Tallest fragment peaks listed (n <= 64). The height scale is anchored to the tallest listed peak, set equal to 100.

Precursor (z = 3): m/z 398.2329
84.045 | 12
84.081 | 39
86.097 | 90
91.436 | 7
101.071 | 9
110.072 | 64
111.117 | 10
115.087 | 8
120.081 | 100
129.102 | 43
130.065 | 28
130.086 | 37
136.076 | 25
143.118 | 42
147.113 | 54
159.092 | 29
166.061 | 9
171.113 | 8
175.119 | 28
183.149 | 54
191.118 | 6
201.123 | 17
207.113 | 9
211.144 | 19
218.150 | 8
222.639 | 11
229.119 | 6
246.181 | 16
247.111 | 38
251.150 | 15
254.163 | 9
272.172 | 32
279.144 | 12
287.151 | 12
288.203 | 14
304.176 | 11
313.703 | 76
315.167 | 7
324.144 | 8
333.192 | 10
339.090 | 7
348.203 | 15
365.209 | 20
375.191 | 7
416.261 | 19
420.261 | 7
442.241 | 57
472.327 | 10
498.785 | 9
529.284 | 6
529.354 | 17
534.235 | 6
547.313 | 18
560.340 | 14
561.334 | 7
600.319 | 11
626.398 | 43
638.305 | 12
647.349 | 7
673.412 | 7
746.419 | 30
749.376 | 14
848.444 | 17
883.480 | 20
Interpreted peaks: 86.097 immonium L/I, 110.072 immonium H, 442.241 y7^2, 147.113 y1, 129.102 y1-H2O, 84.081 immonium K-NH3, 130.086 y1-NH3, 746.419 y6, 159.092 immonium W, 365.209 y9^3, 883.480 y7, 547.313 y9^2, 848.444 b7, 246.181 y2, 348.203 int(PIH), 560.340 y5, 749.376 int(PIHWTN), 498.785 y8^2, 315.167 int(TNV)
Peptide: VPIHWTNVVK
Match probability: 99%
PTMs: none | Monoisotopic mass: 1191.6764 Da | Explained intensity: 42% | Source protein: Vacuolar protein sorting 13D (Vps13d, B1ART2) | Residues: 3113-3122 | Protein's organism: Mus musculus | Observed mass: 1191.677 Da

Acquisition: Species: Mus musculus. Recorded for this sample: strain: B16F10; material: cells; genotype: stable expression of TurboID-MFN2; extract: streptavidin pull-down of biotinylated proteins. The digesting enzyme was trypsin. Acquisition details: instrument Q Exactive, fragmentation HCD.